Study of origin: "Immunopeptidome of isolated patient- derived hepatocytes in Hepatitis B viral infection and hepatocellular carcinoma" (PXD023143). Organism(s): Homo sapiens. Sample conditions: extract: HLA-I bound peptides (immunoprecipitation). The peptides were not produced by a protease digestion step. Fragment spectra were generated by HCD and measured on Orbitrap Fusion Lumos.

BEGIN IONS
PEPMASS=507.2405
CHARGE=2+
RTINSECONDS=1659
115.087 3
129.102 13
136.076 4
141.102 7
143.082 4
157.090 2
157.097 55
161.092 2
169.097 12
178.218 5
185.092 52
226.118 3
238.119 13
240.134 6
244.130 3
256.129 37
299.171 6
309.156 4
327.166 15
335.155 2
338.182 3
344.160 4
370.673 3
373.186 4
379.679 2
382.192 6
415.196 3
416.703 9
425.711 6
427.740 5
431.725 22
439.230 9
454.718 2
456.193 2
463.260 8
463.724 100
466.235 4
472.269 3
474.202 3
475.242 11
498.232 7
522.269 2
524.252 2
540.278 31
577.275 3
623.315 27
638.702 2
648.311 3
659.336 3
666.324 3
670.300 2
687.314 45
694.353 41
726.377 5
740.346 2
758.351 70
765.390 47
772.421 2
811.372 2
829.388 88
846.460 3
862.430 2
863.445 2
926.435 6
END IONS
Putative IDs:
1) SPAAM(+15.99)TTRY, firm
Modified residues: oxidation on M5
Molecular formula: C42H68N12O15S
Precursor error: +1.6 ppm
Matched intensity: 89%
Source protein: Amine oxidase [copper-containing] 3 (AOC3, Q16853)
Protein positions: 376-384
Precursor neutral mass: 1012.466 Da
Stretches of unproven order: none
Fragment assignments:
m/z 115.087: internal-AA-CO
m/z 136.076: Y immonium
m/z 141.102: internal-PA-CO
m/z 143.082: internal-AA
m/z 157.097: a2
m/z 169.097: internal-PA
m/z 185.092: b2
m/z 238.119: b3-H2O
m/z 240.134: internal-PAA
m/z 256.129: b3
m/z 299.171: a4
m/z 309.156: b4-H2O
m/z 327.166: b4
m/z 335.155: y5-H2O 2+
m/z 338.182: y2
m/z 344.160: y5 2+
m/z 370.673: y6-H2O 2+
m/z 379.679: y6 2+
m/z 415.196: y7 2+
m/z 416.703: b8 2+
m/z 431.725: y8-CH4SO 2+
m/z 439.230: y3
m/z 454.718: y8-H2O 2+
m/z 456.193: b5-H2O
m/z 463.724: y8 2+
m/z 474.202: b5
m/z 475.242: precursor-CH4SO 2+
m/z 498.232: precursor-H2O 2+
m/z 522.269: y4-H2O
m/z 540.278: y4
m/z 623.315: y5-CH4SO
m/z 687.314: y5
m/z 694.353: y6-CH4SO
m/z 740.346: y6-H2O
m/z 758.351: y6
m/z 765.390: y7-CH4SO
m/z 811.372: y7-H2O
m/z 829.388: y7
m/z 926.435: y8